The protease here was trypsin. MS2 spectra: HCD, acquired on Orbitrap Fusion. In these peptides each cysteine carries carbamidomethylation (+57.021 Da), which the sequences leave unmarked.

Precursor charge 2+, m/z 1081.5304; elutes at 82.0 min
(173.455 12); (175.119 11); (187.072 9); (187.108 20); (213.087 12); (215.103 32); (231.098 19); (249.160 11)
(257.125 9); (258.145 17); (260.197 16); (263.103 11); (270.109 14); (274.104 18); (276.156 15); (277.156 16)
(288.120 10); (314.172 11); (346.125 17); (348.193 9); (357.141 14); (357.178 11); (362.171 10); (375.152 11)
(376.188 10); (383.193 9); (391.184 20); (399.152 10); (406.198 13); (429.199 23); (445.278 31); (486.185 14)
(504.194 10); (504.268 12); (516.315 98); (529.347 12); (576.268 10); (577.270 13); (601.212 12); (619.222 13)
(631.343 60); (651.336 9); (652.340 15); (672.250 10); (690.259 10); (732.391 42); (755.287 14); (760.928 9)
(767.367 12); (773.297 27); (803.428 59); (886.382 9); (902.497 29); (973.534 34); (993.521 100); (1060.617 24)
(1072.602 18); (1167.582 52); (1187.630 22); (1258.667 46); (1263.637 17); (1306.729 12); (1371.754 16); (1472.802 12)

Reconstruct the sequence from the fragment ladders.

Neutral precursor mass: 2161.046 Da, from m/z 1081.5304 at charge 2+.

y series | from C-terminus | start H2O + H+ (19.018):
y2 260.197: +241.179 = a gap that may be K + L/I (this step gives no order)
y4 445.278: +185.081 = a gap that may be A + N, or G + Q (this step gives no order)
y5 516.315: +71.037 = A
y6 631.343: +115.028 = perhaps D
y7 732.391: +101.048 = T
y8 803.428: +71.037 = A
y9 902.497: +99.069 = V
y10 973.534: +71.037 = A
y11 1072.602: +99.068 = V
y12 1187.630: +115.028 = D
y13 1258.667: +71.037 = A
y14 1371.754: +113.087 = L/I
y15 1472.802: +101.048 = T
Taking the last y ion from MH+ leaves 689.25 = residues left unassigned

b ions in order from the N-terminus, measured from a proton (1.007):
b? 274.104: +273.097 = a gap that may be C(+57.02) + L/I, or S + W (this step gives no order)
b? 375.152: +101.048 = T
b? 504.194: +129.042 = E
b? 619.222: +115.028 = D
b? 690.259: +71.037 = A

Result: {273.097}TEDATLADVAVAT{115.028}A{185.081}{241.179}, incomplete where a mass is shown. L stands for leucine or isoleucine, which have the same mass.

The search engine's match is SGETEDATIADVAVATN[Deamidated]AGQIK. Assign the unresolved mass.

273.097: SGE, 273.096 by calculation
115.028: N[Deamidated], 115.027 by calculation
185.081: GQ, 185.080 by calculation
241.179: IK, 241.179 by calculation
The peptide's calculated mass is 2161.039 Da.

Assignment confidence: almost certain
Identified fragments: 187.072 internal GE, 187.108 internal DV-CO, 213.087 internal ET-H2O, 215.103 internal DV, 231.098 internal ET, 257.125 internal AGQ, 260.197 y2, 270.109 internal GET-H2O, 274.104 b3, 288.120 internal GET, 346.125 internal TED, 357.141 b4-H2O, 357.178 internal ADVA, 375.152 b4, 445.278 y4, 486.185 b5-H2O, 504.194 b5, 516.315 y5, 601.212 b6-H2O, 619.222 b6, 631.343 y6, 672.250 b7-H2O, 690.259 b7, 732.391 y7, 773.297 b8-H2O, 803.428 y8, 886.382 b9-H2O, 902.497 y9, 973.534 y10, 1072.602 y11, 1187.630 y12, 1258.667 y13, 1371.754 y14, 1472.802 y15